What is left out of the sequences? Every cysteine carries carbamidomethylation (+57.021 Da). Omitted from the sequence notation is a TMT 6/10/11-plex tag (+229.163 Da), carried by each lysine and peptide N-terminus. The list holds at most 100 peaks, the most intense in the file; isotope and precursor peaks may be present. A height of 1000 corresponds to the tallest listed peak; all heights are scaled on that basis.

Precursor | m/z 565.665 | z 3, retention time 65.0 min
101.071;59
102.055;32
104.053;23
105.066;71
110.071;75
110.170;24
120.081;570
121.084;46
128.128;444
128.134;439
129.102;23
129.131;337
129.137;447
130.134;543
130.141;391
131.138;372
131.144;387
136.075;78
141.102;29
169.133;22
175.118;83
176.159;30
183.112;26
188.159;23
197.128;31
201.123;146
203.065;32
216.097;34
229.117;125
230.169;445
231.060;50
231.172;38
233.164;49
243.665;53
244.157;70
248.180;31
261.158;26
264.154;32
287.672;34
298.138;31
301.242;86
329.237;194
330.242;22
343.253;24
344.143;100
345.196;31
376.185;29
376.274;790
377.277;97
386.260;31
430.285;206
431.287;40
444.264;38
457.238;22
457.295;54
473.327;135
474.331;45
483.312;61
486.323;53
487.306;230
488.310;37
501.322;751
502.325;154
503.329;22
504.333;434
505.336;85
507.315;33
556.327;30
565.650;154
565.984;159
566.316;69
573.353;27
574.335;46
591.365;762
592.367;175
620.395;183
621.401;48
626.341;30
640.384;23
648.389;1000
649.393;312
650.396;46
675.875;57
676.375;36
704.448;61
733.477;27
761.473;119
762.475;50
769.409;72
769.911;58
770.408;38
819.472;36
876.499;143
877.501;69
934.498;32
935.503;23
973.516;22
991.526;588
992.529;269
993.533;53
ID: VTAFLDDLSQK [very strong]
Chemical formula: C71[13C]8H129N15[15N]2O23; Calculated mass: 1693.9656 Da; Bonds covered: 10 of 10; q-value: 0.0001; Species: Homo sapiens; Observed mass: 1693.973 Da
Ions assigned: 376.274 y1 | 504.333 y2 | 591.365 y3 | 704.448 y4 | 819.472 y5 | 934.498 y6 | 329.237 b1 | 430.285 b2 | 501.322 b3 | 648.389 b4 | 761.473 b5 | 876.499 b6 | 991.526 b7 | 486.323 y2-H2O | 487.306 y2-NH3 | 244.157 y2-NH3^2 | 573.353 y3-H2O | 574.335 y3-NH3 | 287.672 y3-NH3^2 | 483.312 b3-H2O | 973.516 b7-H2O | 301.242 a1 | 473.327 a3 | 620.395 a4 | 733.477 a5 | 183.112 int(LS-H2O) | 201.123 int(LS) | 203.065 int(DD-CO) | 216.097 int(SQ) | 229.117 int(LD) | 231.060 int(DD) | 233.164 int(FL-CO) | 261.158 int(FL) | 344.143 int(LDD) | 376.185 int(FLD) | 101.071 Q immonium | 120.081 F immonium | 230.169 cleaved tag | 128.128 reporter ion | 128.134 reporter ion | 129.131 reporter ion | 129.137 reporter ion | 130.134 reporter ion | 130.141 reporter ion | 131.138 reporter ion | 131.144 reporter ion | 121.084 F immonium iso1 | 231.172 cleaved tag iso1 | 330.242 b1 iso1 | 377.277 y1 iso1 | 431.287 b2 iso1 | 474.331 a3 iso1 | 488.310 y2-NH3 iso1 | 502.325 b3 iso1 | 503.329 b3 iso2 | 505.336 y2 iso1 | 592.367 y3 iso1 | 621.401 a4 iso1 | 649.393 b4 iso1 | 650.396 b4 iso2 | 762.475 b5 iso1 | 877.501 b6 iso1 | 935.503 y6 iso1 | 992.529 b7 iso1 | 993.533 b7 iso2

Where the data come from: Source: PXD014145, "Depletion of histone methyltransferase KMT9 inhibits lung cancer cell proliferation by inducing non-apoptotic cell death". Source organism: Homo sapiens. Experimental condition: strain: A549; material: cells; time: 3 days after transfection; medium: DMEM with 10% fetal calf serum; mixed conditions: siControl and siKMT9alpha knock-down, 4 replicates each. Peptides were produced with trypsin as the protease. Instrument: Q Exactive (fragmentation by HCD).